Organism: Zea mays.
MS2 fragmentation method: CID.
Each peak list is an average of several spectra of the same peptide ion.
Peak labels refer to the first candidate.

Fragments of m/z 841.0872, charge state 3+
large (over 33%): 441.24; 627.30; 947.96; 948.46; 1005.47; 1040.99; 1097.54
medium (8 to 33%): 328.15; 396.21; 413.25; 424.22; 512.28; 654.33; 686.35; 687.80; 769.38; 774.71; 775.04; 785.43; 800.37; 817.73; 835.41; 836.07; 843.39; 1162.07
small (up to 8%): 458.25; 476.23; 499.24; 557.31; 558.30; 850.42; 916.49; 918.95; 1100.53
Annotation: 557.31 = y4, 686.35 = y5, 785.43 = y6, 800.37 = y13++, 947.96 = y16++, 1005.47 = y17++, 1040.99 = y18++, 1097.54 = y19++, 774.71 = y20+++, 328.15 = b4, 441.24 = b5, 512.28 = b6, 627.30 = b7, 654.33 = b13++, 413.25 = a5, 835.41 = parent-NH3+++, 775.04 = y20+++ isotope, 948.46 = y16++ isotope
Best hit: AGAQIADPVVHTFN[Deamidated]GQEVEVWPR
Chance of being right: 60%
Competing matches: AGAQIADPVVHTFNGQ[Deamidated]EVEVWPR (prob. 30%)